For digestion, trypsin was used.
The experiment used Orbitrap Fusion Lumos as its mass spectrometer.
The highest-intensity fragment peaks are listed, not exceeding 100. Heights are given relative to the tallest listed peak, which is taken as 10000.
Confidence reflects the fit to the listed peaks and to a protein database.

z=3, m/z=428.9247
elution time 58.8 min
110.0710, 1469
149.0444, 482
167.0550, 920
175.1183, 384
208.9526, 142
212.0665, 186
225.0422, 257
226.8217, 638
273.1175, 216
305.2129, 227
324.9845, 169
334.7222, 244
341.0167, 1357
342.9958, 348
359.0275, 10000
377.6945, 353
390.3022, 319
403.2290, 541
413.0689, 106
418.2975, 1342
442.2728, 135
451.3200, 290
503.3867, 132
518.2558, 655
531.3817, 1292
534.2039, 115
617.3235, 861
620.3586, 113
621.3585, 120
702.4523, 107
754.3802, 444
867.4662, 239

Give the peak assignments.
175.1183 is y1+; 403.2290 is y3+; 518.2558 is y4+; 617.3235 is y5+; 754.3802 is y6+; 377.6945 is y6++; 867.4662 is y7+; 418.2975 is b1+; 531.3817 is b2+; 334.7222 is b3++; 273.1175 is y2-NH3+; 390.3022 is a1+; 503.3867 is a2+; 110.0710 is immonium H; 305.2129 is tag ion

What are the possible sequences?
[+304.2071]-IIHVDIDR [almost certain, 99%]

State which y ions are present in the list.
y1, y3, y4, y5, y6 and y7.

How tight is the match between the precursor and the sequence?
Since the calculated m/z is 428.9247, the error works out to 0.0 ppm.